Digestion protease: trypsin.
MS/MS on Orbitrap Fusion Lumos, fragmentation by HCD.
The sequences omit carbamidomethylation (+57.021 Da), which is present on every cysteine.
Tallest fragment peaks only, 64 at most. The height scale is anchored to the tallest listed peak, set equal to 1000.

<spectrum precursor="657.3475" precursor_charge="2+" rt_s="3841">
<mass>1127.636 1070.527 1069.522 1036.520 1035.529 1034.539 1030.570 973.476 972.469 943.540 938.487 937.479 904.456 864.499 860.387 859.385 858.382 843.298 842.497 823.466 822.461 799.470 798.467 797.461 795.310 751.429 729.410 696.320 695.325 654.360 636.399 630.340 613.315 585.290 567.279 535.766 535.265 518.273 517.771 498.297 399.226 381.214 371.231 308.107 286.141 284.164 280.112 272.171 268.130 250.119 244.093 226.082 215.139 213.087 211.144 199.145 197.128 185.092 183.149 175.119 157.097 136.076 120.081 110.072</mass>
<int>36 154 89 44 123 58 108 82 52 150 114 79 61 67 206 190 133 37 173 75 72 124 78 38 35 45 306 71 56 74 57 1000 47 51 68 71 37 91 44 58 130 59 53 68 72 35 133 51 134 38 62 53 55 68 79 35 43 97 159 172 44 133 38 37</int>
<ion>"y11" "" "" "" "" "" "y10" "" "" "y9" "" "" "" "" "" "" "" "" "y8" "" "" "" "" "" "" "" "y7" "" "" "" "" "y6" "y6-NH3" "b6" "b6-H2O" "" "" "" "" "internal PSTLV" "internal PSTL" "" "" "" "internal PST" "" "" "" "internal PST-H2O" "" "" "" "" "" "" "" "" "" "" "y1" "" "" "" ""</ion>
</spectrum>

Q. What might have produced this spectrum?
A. ADPSTLVPGMAVR
Match probability: 0.99
Close rivals: nothing close

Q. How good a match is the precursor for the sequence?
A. m/z calculated: 657.3477. Resulting error: -0.4 ppm.

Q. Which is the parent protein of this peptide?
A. Peptidase S8 and S53, subtilisin, kexin, sedolisin (Moth_2364, Q2RFZ3), residues 689 to 701; the same sequence is also encoded elsewhere (other genes: 1).

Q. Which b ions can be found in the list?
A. b6.

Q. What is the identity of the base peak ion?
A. mz=630.340; ion=y6; description=the last 6 residues (PGMAVR), charge 1+